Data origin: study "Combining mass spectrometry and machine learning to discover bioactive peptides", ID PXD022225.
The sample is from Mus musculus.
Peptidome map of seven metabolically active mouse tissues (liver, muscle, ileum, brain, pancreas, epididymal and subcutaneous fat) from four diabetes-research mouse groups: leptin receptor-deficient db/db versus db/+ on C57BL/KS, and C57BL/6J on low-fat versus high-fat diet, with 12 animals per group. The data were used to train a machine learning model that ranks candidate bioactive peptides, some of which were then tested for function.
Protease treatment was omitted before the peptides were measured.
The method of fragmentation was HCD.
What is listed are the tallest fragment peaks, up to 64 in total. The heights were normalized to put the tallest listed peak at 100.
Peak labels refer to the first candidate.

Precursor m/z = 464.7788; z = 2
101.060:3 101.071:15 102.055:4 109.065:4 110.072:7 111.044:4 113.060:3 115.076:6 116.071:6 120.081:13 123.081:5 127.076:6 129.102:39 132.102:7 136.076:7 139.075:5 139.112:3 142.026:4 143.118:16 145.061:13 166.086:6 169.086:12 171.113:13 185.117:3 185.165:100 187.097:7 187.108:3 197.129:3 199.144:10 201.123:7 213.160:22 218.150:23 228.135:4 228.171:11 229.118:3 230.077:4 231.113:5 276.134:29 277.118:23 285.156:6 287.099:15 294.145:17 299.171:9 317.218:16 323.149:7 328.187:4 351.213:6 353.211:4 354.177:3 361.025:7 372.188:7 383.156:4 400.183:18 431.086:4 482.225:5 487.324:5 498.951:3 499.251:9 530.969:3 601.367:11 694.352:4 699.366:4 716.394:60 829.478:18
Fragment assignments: a2 = 185.165 | y7 = 716.394 | y2 = 218.150 | b2 = 213.160 | IDNG internal = 400.183 | y8 = 829.478 | y3 = 317.218 | DNG internal = 287.099 | y6 = 601.367 | b5 = 499.251 | y2-NH3 = 201.123 | NGI internal = 285.156 | b5-NH3 = 482.225 | y5 = 487.324 | y7-NH3 = 699.366 | b3 = 328.187
Top hit: VIDNGIVKA, 99%
Modifications: none | Molecular formula: C41H73N11O13 | Monoisotopic mass: 927.5389 Da | Error: +4.4 ppm | Cleavages seen: 7 of 8 | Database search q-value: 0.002 | Protein: Peroxiredoxin-5, mitochondrial (Prdx5, P99029) | Taxon: Mus musculus | Residues the ladder does not order: K8-A9